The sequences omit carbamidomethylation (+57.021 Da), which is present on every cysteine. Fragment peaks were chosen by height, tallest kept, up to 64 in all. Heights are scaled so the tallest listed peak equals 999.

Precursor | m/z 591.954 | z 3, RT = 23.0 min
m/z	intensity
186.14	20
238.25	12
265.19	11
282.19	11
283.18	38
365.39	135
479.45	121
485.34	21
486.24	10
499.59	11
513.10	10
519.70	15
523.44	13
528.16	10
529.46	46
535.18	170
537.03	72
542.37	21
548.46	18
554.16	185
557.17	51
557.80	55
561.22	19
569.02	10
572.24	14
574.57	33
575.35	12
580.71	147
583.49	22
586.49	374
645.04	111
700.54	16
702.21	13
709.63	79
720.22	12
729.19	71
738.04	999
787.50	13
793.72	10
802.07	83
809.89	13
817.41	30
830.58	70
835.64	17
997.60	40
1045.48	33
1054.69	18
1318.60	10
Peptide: NGKGETDDIDNLGNRR
Assignment confidence: 0.99
Not ruled out: nothing close
Mods: none
Chemical formula: C69H116N26O29
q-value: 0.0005
Precursor neutral mass: 1772.840 Da
Residues the ladder does not order: T6-D7, I9-D10, L12-R16
Assignments:
186.14	20	?
238.25	12	?
265.19	11	?
282.19	11	?
283.18	38	b3-NH3
365.39	135	y6++
479.45	121	y8++
485.34	21	y4-NH3
486.24	10	?
499.59	11	?
513.10	10	?
519.70	15	?
523.44	13	?
528.16	10	?
529.46	46	?
535.18	170	y14+++
537.03	72	y9++
542.37	21	?
548.46	18	?
554.16	185	y15+++
557.17	51	?
557.80	55	?
561.22	19	?
569.02	10	?
572.24	14	?
574.57	33	?
575.35	12	?
580.71	147	b11++
583.49	22	?
586.49	374	?
645.04	111	y11++
700.54	16	?
702.21	13	?
709.63	79	y12++
720.22	12	?
729.19	71	?
738.04	999	y13++
787.50	13	?
793.72	10	?
802.07	83	y14++
809.89	13	?
817.41	30	b8
830.58	70	y15++
835.64	17	?
997.60	40	?
1045.48	33	b10
1054.69	18	?
1318.60	10	?

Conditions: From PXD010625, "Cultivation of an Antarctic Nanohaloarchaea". The sample: run type: fraction series; organism: Candidatus Nanohaloarchaeum antarcticus with Halorubrum lacusprofundi (enrichment co-culture); material: cells (whole cell protein extract); extract: SDS-PAGE gel slice, in-gel trypsin digest; fraction: gel slice 175-315 kDa. The protein sample was treated with trypsin for digestion. Instrument used: Orbitrap Fusion Lumos. Fragment masses are of low resolution, good to about 0.5 m/z.